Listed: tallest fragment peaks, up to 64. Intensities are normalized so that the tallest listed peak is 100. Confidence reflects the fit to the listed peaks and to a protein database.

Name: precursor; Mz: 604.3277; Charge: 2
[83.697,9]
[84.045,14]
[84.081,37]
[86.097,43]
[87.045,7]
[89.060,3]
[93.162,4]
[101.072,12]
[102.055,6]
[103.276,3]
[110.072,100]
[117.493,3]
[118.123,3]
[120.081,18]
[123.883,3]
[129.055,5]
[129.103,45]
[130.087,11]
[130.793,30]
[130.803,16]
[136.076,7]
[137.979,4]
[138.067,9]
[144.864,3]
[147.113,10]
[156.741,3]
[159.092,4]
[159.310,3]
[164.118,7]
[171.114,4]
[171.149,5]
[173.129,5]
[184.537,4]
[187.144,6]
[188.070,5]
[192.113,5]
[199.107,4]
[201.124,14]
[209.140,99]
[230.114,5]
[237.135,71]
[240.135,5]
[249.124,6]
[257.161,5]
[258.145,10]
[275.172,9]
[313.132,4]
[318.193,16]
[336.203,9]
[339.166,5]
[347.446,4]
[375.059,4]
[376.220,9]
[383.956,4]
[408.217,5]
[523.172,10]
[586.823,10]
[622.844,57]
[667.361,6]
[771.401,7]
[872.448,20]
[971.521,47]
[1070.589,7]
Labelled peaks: 84.045 -> Imm-Q-NH3, 84.081 -> Imm-K-NH3, 101.072 -> Imm-Q, 110.072 -> Imm-H, 120.081 -> Imm-F, 129.103 -> y1-H2O, 130.087 -> y1-NH3, 147.113 -> y1, 173.129 -> internal-VT-CO, 201.124 -> internal-VT, 209.140 -> a2, 230.114 -> internal-TQ, 237.135 -> b2, 249.124 -> internal-TF, 257.161 -> y2-H2O, 258.145 -> y2-NH3, 275.172 -> y2, 318.193 -> b3-H2O, 336.203 -> b3, 376.220 -> y3, 667.361 -> b6-H2O, 771.401 -> y6, 872.448 -> y7, 971.521 -> y8, 1070.589 -> y9
Best hit: HVVTFTFTQK - 0.99
Molecular formula: C57H86N14O15
Bonds covered: 7 of 9
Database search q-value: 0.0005
Source protein: E3 ubiquitin-protein ligase UBR2 (UBR2, Q8IWV8)
Protein positions: 946-955
Organism: Homo sapiens

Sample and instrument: organism=Homo sapiens. Conditions of this sample: material: leukemic blasts; clinical group: acute myeloid leukemia; extract: MHC class I peptides. Prep note: protease digestion skipped. These spectra were measured on Q Exactive HF.